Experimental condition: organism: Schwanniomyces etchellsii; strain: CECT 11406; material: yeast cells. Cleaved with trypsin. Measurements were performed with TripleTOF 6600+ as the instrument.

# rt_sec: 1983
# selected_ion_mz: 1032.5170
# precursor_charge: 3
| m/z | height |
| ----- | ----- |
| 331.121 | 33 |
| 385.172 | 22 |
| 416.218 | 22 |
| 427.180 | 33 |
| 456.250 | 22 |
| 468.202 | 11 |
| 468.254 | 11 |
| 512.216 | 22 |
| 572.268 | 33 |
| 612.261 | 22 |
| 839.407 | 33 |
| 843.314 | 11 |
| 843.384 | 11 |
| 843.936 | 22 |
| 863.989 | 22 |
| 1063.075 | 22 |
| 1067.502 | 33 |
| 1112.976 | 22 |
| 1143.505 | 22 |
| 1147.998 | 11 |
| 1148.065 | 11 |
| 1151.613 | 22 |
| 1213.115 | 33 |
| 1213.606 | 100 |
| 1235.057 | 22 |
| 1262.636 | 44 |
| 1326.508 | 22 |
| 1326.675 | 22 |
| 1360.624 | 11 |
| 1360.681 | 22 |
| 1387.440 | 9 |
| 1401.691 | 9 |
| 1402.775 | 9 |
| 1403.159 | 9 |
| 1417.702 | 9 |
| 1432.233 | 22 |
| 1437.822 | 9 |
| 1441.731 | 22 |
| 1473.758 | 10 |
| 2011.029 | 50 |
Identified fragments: 331.121 [b3] | 427.180 [b4-NH3] | 572.268 [b5] | 843.384 [b8] | 1067.502 [b10-H2O] | 1213.115 [y21²⁺] | 1262.636 [y22²⁺] | 1326.675 [y23²⁺] | 1360.624 [y11] | 1432.233 [y25-NH3²⁺] | 2011.029 [y17]
Putative peptide: SQDLQVGDEIPDLVLLDEDENEVNLRK (0.90)
PTMs: none; Calculated mass: 3094.5306 Da; Precursor error: -0.5 ppm; Matched intensity: 36%; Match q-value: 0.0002; Observed mass: 3094.529 Da